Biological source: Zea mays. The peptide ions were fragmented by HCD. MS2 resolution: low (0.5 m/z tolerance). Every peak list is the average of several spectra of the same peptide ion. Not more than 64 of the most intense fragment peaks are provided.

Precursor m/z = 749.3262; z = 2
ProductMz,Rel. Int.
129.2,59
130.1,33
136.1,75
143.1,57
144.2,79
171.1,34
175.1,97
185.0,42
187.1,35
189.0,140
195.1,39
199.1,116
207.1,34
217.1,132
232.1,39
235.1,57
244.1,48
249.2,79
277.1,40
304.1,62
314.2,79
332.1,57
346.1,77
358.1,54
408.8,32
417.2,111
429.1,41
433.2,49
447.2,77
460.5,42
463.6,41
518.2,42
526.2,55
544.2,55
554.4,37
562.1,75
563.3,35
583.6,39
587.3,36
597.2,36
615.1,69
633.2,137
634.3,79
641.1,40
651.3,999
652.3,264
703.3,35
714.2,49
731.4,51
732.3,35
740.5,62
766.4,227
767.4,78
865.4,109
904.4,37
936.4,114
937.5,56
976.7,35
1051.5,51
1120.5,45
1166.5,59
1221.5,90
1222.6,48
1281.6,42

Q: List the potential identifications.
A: DTDDDAVDPHLER
Confidence: 0.99
Other contenders: none

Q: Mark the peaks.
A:
* 175.1 = y1+
* 417.2 = y3+
* 554.4 = y4+
* 651.3 = y5+
* 766.4 = y6+
* 865.4 = y7+
* 433.2 = y7++
* 936.4 = y8+
* 1051.5 = y9+
* 526.2 = y9++
* 1166.5 = y10+
* 1281.6 = y11+
* 217.1 = b2+
* 332.1 = b3+
* 447.2 = b4+
* 562.1 = b5+
* 633.2 = b6+
* 199.1 = b2-H2O+
* 314.2 = b3-H2O+
* 429.1 = b4-H2O+
* 544.2 = b5-H2O+
* 615.1 = b6-H2O+
* 714.2 = b7-H2O+
* 189.0 = a2+
* 563.3 = b5+ isotope
* 652.3 = y5+ isotope
* 767.4 = y6+ isotope
* 937.5 = y8+ isotope

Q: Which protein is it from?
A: FACT complex subunit SSRP1 (SSRP1, Q9LEF5), residues 459 to 471.

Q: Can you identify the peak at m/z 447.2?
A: m/z 447.2 is assigned as b4+, that is, the first 4 residues (DTDD), charge 1+.

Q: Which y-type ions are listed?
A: y1, y3, y4, y5, y6, y7, y8, y9, y10 and y11.